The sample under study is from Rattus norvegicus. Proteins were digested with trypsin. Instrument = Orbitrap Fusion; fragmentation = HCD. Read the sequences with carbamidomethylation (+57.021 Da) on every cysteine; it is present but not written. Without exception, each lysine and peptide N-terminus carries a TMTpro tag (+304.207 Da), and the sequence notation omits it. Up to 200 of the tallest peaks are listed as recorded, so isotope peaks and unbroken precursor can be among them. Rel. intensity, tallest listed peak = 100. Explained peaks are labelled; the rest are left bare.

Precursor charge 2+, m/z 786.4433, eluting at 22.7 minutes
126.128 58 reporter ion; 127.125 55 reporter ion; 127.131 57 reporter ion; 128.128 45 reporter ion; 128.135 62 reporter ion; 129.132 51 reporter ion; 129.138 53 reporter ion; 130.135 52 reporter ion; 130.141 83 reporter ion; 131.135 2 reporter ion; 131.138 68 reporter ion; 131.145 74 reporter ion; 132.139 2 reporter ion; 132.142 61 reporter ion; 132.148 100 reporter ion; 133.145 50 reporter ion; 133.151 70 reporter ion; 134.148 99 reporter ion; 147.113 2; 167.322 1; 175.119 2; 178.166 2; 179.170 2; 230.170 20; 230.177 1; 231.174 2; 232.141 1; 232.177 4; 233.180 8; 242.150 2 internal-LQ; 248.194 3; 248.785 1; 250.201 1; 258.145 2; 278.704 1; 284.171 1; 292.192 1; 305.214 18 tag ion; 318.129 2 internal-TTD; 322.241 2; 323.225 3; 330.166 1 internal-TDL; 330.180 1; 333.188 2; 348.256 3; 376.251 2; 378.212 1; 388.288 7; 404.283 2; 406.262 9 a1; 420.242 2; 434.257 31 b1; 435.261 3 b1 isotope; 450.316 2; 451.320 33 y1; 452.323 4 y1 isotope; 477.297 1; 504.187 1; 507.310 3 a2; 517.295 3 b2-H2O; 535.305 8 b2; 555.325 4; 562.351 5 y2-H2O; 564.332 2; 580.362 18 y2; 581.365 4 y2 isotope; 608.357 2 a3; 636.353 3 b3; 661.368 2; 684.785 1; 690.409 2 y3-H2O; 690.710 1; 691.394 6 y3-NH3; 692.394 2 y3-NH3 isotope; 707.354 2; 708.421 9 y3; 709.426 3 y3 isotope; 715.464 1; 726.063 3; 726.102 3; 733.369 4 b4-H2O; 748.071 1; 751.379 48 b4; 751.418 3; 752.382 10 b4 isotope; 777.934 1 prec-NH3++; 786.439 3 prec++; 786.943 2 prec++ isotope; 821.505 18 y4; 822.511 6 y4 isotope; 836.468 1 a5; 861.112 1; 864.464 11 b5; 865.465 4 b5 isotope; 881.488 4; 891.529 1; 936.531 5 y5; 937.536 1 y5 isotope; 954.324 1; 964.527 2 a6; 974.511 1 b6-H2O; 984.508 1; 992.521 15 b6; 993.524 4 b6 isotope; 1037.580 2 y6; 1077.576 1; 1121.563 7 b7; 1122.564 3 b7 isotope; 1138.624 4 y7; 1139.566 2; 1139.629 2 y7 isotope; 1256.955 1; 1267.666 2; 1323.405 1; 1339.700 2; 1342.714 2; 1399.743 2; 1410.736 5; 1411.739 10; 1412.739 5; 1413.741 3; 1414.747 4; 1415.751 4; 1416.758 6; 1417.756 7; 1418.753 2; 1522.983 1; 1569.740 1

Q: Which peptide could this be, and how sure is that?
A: ETTDLQEK
Confidence: 99%